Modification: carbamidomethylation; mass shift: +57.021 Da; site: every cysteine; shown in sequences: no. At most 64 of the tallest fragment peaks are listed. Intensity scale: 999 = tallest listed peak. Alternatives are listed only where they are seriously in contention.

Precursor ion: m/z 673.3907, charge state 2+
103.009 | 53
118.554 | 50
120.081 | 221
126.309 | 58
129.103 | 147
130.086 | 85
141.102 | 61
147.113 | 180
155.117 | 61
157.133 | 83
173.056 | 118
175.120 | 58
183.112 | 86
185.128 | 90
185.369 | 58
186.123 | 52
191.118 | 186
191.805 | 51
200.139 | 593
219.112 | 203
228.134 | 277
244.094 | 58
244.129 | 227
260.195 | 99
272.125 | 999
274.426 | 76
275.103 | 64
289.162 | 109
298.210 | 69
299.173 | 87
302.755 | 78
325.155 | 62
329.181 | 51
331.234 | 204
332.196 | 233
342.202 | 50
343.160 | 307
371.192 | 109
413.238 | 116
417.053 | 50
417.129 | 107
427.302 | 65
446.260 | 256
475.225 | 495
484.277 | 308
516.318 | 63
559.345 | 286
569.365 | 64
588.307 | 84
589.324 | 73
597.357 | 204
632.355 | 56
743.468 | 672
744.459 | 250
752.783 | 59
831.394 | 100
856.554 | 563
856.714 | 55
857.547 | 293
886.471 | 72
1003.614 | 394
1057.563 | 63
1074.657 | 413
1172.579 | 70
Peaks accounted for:
120.081	imm(F)
129.103	y1-H2O
130.086	y1-NH3
147.113	y1
157.133	internal LA-CO
173.056	b2
185.128	internal LA
191.118	internal AF-CO
219.112	internal AF
228.134	internal GVA
244.129	a3
260.195	y2
272.125	b3
298.210	internal LAL
325.155	b4-H2O
331.234	y3
332.196	internal AFL
342.202	internal LID
343.160	b4
413.238	internal ALID
446.260	y4
559.345	y5
743.468	y7
856.554	y8
1003.614	y9
1074.657	y10
Ranked matches:
#1 DGVAFLALIDAIK (confidence 0.99)
PTMs: none; Bond coverage: 10 of 12; Protein match: Muscle-specific protein 300 kDa (Msp300, M9MRD1); Species: Drosophila melanogaster; Stretches of unproven order: D1-G2, A7-L8

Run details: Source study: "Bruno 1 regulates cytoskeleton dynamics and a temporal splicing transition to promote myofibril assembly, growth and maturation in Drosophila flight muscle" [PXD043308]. Species sampled: Drosophila melanogaster. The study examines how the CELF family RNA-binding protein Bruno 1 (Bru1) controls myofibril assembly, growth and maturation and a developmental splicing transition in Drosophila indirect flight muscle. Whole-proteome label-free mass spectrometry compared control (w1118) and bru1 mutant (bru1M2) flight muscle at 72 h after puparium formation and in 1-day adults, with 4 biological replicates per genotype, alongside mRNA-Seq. Experimental condition: material: flight muscle. Enzymatic digestion was performed using trypsin. Recorded with HCD fragmentation (instrument: Q Exactive HF).